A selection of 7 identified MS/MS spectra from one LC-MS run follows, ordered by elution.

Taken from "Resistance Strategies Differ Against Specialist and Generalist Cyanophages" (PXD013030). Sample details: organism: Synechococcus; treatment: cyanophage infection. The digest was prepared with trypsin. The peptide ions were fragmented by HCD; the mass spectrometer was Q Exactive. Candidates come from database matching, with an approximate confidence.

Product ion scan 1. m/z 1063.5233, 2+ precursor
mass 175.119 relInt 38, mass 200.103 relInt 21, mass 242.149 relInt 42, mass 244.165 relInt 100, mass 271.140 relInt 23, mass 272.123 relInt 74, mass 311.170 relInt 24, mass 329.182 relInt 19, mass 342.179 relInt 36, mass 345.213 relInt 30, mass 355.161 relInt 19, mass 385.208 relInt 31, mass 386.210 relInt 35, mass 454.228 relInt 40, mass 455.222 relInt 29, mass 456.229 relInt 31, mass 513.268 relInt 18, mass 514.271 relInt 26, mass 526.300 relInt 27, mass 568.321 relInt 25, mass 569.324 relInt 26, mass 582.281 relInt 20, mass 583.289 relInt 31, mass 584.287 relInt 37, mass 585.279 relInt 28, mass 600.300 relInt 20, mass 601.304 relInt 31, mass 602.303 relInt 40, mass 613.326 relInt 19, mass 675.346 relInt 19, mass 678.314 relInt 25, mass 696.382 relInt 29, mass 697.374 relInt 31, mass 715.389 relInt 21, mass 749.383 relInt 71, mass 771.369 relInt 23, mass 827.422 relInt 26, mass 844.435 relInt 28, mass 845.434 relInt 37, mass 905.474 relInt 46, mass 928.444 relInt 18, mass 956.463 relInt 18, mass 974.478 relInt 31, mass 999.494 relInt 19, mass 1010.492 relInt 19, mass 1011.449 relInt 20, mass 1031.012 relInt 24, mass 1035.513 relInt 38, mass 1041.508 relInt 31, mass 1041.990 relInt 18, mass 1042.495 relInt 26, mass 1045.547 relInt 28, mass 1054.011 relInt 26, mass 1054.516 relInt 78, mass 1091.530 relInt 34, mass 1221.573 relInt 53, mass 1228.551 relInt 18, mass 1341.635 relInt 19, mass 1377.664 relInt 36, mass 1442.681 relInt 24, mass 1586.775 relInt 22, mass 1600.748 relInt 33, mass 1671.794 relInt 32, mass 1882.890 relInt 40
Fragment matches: y2 +PK 244.165, y3 +T 345.213, y7 749.383, y9 +GV 905.474, y11 +AD 1091.530, y12 +D[Cation:Na] 1228.551, y13 +I 1341.635, y14 +T 1442.681, y16 +SA 1600.748, y17 +A 1671.794, y21²⁺ 999.494, b3 +GAA 200.103, b4 +A 271.140, b5 +A 342.179, b7 +LA 526.300, b8 +S 613.326, b12 1035.513, b14 +AD 1221.573, b16 +GV 1377.664, b21 1882.890, p-H2O²⁺ 1054.516, int(DGV) 272.123
Candidate: GAAAALASATIDADGVPSGYTPK with a sodium ion in place of a proton (+21.982 Da) (unlocalised)
Conf.: very likely, 90%
Precursor neutral mass: 2125.032 Da

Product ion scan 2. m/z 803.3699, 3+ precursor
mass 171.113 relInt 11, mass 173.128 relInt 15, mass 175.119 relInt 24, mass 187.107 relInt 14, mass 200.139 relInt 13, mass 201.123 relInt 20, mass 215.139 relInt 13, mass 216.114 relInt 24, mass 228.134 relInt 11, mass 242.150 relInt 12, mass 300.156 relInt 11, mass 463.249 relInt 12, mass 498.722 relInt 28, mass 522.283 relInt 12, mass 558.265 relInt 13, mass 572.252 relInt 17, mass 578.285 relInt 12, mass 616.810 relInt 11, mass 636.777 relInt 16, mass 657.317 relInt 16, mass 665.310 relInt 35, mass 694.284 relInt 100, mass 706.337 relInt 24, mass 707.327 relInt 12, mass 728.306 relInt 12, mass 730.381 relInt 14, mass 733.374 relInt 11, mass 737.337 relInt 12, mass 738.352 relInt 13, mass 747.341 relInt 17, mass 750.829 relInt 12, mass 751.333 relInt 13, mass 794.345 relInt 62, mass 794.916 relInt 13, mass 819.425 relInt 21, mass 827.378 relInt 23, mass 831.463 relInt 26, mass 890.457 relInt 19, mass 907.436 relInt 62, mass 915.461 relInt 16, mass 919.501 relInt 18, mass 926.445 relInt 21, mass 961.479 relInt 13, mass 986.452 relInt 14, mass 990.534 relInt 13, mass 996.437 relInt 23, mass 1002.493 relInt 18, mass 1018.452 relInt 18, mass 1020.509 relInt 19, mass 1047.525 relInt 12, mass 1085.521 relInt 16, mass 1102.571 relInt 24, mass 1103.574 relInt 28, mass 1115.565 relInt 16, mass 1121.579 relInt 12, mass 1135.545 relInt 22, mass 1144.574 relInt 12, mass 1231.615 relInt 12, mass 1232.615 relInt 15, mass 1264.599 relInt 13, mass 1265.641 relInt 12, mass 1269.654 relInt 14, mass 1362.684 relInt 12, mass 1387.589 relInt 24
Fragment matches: y4 463.249, y5 +D 578.285, y6 +S 665.310, y7 +E 794.345, y8 +L 907.436, y9 +I 1020.509, y10 +D 1135.545, y11 +E 1264.599, y12²⁺ +F 706.337, b4 522.283, b6 +TD 738.352, b8 +EE 996.437, b8²⁺ 498.722, b9²⁺ +F 572.252, b10²⁺ +E 636.777, b11 +D 1387.589, b11²⁺ 694.284, b12²⁺ +I 750.829, y9-H2O 1002.493, int(IT) 215.139, b12²⁺ isotope 751.333
Candidate: DRHITDEEFEDILESDTSQK isolated at M+1
Conf.: near certain, 99%
Formula: C100H155N27O42 | Calculated mass: 2406.0823 Da | Intensity explained: 45% | Backbone bonds with an ion: 11 of 19 | Precursor neutral mass: 2407.088 Da (M+1 peak)

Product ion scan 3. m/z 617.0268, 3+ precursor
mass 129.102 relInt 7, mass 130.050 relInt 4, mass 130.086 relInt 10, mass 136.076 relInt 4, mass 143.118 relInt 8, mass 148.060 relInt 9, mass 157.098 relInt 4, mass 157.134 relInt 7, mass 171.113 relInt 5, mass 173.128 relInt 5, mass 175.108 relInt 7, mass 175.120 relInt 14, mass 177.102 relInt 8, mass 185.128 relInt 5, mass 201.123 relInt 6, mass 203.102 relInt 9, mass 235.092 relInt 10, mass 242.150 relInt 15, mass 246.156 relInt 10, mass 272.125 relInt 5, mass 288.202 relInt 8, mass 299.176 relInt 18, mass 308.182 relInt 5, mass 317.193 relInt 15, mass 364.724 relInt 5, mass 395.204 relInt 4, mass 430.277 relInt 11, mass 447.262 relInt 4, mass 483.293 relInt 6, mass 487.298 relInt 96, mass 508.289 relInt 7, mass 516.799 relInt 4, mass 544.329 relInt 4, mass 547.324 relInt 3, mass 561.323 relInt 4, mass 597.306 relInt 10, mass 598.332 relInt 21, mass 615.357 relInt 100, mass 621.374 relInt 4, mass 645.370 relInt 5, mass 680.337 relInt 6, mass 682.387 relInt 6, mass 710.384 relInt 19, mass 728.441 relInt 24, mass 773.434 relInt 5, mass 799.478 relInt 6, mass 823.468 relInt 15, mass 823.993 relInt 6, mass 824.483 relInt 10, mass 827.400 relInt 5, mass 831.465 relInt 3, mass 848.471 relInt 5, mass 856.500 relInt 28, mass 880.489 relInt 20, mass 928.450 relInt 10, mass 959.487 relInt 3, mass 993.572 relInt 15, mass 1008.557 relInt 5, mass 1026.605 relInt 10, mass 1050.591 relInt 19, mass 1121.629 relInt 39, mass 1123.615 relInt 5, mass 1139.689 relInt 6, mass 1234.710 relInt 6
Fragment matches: y1 +R 175.120, y2 +A 246.156, y3 +A 317.193, y4 +L 430.277, y5 +G 487.298, y6 +Q 615.357, y6²⁺ 308.182, y7 +I 728.441, y7²⁺ 364.724, y8 +A 799.478, y9 +G 856.500, y11 +GI 1026.605, y12 +I 1139.689, y17²⁺ 823.993, b2 +TT 203.102, b7 710.384, b8 +I 823.468, b9 +G 880.489, b10 +I 993.572, b11 +G 1050.591, b12 +A 1121.629, b12²⁺ 561.323, b13 +I 1234.710, y6-NH3 598.332, b3-H2O 272.125, b11-H2O²⁺ 516.799, a2 175.108, a7 682.387, int(LG-CO) 143.118, int(AI-CO) 157.134, int(LG) 171.113, int(SL-CO) 173.128, int(AI) 185.128, int(SL) 201.123, int(IQ) 242.150, int(SLGH) 395.204
Candidate: TTSLGHIIGIGAIQGLAAR
Conf.: near certain, 99%
Formula: C81H141N25O24 | Calculated mass: 1848.0581 Da | Error: +0.2 ppm | Intensity explained: 76% | Backbone bonds with an ion: 13 of 18 | Precursor neutral mass: 1848.059 Da

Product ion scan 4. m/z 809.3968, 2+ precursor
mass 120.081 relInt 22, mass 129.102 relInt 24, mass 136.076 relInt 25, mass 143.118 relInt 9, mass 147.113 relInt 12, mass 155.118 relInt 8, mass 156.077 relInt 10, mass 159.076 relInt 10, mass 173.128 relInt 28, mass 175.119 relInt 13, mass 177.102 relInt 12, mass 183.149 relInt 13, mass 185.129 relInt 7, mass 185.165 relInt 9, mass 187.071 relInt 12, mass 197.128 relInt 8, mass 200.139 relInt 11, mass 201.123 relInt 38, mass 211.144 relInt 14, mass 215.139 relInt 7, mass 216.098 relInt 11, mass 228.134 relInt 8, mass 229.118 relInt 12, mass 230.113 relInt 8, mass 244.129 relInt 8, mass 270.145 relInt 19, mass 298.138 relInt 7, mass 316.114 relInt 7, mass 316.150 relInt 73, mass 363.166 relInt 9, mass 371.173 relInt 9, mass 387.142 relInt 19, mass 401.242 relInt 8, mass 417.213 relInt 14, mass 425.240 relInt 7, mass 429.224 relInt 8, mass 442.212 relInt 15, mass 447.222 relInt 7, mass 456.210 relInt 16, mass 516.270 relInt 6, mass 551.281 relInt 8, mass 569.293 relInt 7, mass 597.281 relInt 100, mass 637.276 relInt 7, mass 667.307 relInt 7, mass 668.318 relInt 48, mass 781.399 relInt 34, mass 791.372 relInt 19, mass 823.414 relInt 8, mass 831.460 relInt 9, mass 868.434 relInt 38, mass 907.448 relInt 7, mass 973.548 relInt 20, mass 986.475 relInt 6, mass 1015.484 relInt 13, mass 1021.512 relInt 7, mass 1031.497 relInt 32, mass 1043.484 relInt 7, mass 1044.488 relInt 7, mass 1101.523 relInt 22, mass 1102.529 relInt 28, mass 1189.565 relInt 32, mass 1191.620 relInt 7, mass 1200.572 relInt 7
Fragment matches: y1 +H 156.077, y3 +C[Carbamidomethyl]A 387.142, y5 +PL 597.281, y6 +A 668.318, y7 +L 781.399, y8 +S 868.434, y9 +Y 1031.497, y10 +A 1102.529, y11 +S 1189.565, b2 +SL 201.123, b3 +D 316.150, b5 +IS 516.270, b10 1021.512, b3-H2O 298.138, b6-H2O 569.293, a2 173.128, int(SA) 159.076, int(PL-CO) 183.149, int(LA) 185.129, int(PL) 211.144, int(LD) 229.118, int(PLC[Carbamidomethyl]) 371.173, int(APLC[Carbamidomethyl]) 442.212, Imm-Y 136.076
Candidate: SLDISAYSLAPLC[Carbamidomethyl]AH
Conf.: near certain, 99%
Formula: C71H112N18O23S | Calculated mass: 1616.7868 Da | Error: -4.8 ppm | Intensity explained: 59% | Backbone bonds with an ion: 11 of 14 | Precursor neutral mass: 1616.779 Da

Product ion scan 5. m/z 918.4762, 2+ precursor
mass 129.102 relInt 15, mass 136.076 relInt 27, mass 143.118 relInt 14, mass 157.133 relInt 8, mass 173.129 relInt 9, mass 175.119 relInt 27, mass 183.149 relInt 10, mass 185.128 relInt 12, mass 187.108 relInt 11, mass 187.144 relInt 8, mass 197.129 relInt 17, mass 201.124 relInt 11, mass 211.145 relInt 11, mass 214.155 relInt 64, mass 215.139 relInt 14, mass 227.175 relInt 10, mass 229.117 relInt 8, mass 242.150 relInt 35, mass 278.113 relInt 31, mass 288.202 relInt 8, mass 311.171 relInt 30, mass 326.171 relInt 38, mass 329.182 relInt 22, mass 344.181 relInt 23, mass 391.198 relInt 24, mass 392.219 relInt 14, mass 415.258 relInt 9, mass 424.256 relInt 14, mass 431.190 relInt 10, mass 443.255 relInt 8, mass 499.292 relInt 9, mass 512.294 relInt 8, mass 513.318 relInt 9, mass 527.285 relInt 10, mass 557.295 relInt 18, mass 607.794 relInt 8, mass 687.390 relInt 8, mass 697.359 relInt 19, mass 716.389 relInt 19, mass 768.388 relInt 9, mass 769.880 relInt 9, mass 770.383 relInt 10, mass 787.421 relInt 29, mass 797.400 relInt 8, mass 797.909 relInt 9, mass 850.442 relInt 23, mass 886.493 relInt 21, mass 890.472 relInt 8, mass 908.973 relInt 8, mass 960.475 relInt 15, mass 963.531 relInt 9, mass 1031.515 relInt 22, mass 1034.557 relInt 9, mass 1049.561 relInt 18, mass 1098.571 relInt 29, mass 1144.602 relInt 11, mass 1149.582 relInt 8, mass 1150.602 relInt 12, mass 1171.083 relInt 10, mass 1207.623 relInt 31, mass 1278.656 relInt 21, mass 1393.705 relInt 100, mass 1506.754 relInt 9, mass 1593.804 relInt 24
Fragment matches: y1 +R 175.119, y4 +PLQ 513.318, y6 +SS 687.390, y7 +Y 850.442, y8 +I 963.531, y9 +A 1034.557, y12 +PFD 1393.705, y12²⁺ 697.359, b2 +LT 215.139, b3 +E 344.181, b4 +V 443.255, b10 1149.582, y11-H2O 1278.656, b2-H2O 197.129, b3-H2O 326.171, a2 187.144, a4 415.258, int(PFDA) 431.190, Imm-Y 136.076
Candidate: LTEVPFDAIYSSPLQR
Conf.: near certain, 99%
Formula: C84H130N20O26 | Calculated mass: 1834.9465 Da | Error: -4.7 ppm | Intensity explained: 35% | Backbone bonds with an ion: 9 of 15 | Precursor neutral mass: 1834.938 Da

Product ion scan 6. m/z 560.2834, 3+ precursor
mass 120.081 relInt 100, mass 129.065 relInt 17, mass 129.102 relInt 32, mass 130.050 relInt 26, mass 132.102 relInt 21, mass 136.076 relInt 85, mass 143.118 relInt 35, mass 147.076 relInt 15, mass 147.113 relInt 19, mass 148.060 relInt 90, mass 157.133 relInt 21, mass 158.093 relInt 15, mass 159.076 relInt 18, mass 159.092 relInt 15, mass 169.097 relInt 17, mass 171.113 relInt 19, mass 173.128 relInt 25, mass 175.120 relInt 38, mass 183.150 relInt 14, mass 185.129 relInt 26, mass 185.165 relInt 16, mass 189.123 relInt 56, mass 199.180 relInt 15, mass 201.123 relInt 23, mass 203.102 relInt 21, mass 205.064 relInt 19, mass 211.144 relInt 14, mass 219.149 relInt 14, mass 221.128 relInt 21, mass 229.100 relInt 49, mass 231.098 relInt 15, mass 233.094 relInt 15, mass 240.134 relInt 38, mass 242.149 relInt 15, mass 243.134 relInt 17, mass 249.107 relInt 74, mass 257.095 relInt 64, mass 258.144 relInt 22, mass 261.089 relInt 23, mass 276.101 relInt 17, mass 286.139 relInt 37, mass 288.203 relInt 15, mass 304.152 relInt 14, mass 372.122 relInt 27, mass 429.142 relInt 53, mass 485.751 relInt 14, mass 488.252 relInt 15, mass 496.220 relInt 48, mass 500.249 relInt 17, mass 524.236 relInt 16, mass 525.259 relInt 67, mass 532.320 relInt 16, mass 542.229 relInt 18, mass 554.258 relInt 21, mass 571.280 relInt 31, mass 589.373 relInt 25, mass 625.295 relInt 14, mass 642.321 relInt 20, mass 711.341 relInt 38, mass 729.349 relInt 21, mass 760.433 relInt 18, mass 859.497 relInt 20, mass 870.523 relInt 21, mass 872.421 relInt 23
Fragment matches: y1 +E 148.060, y2 +T 249.107, b3 +SGL 258.144, b5 +QN 500.249, b6 +A 571.280, b7 +A 642.321, b8 +S 729.349, y1-H2O 130.050, y2-H2O 231.098, b3-H2O 240.134, b6-NH3 554.258, b7-NH3 625.295, b8-H2O 711.341, int(IAG) 242.149, int(AGM[Oxidation]) 276.101
Candidate: SGLQNAASIAGM[Oxidation]VLTTE
Conf.: very likely, 90%
Formula: C69H119N19O27S | Calculated mass: 1677.8244 Da | Error: +2.4 ppm | Intensity explained: 25% | Backbone bonds with an ion: 7 of 16 | Precursor neutral mass: 1677.828 Da

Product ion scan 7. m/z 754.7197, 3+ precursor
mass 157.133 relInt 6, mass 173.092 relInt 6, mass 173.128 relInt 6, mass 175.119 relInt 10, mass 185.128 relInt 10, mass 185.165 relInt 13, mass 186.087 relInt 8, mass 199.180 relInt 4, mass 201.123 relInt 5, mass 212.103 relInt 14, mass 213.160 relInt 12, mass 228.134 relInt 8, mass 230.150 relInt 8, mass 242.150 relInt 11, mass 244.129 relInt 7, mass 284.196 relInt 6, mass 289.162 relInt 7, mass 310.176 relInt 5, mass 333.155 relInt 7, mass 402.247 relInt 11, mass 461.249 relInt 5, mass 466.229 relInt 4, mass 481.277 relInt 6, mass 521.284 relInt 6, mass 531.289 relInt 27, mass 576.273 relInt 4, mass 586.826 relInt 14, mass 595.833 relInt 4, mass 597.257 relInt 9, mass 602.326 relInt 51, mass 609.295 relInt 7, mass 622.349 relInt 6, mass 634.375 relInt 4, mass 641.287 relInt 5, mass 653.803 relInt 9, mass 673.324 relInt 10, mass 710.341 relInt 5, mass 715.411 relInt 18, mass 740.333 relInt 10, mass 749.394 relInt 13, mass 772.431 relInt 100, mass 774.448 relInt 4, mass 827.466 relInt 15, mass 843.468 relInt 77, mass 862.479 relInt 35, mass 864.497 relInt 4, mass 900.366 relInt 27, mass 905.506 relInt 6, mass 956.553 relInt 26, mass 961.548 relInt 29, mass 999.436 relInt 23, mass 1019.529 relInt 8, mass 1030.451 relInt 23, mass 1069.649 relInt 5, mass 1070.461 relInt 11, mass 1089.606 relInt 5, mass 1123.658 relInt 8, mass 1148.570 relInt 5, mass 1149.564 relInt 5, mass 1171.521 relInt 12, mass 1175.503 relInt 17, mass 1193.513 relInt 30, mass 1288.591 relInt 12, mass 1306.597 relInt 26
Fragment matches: y1 +R 175.119, y2 +N 289.162, y3 +I 402.247, y4 +E 531.289, y5 +A 602.326, y6 +L 715.411, y7 +G 772.431, y8 +A 843.468, y9 +I 956.553, b2 +LV 213.160, b3 +A 284.196, b11 1030.451, b12 +Y 1193.513, b13 +L 1306.597, b6-H2O 481.277, b12-H2O 1175.503, b13-H2O 1288.591, a2 185.165, int(IA-CO) 157.133, int(IA) 185.128, int(AGG) 186.087, int(IN) 228.134, int(IAG) 242.150
Candidate: LVAGGTGPM[Oxidation]DDYLIAGLAEINR
Conf.: very likely, 95%
Also possible: LVAGGTGP[Oxidation]MDDYLIAGLAEINR (long shot, 5%)
Localization is not certain.
Formula: C98H160N26O33S | Calculated mass: 2261.1362 Da | Error: +0.5 ppm | Intensity explained: 58% | Backbone bonds with an ion: 13 of 21 | Precursor neutral mass: 2261.137 Da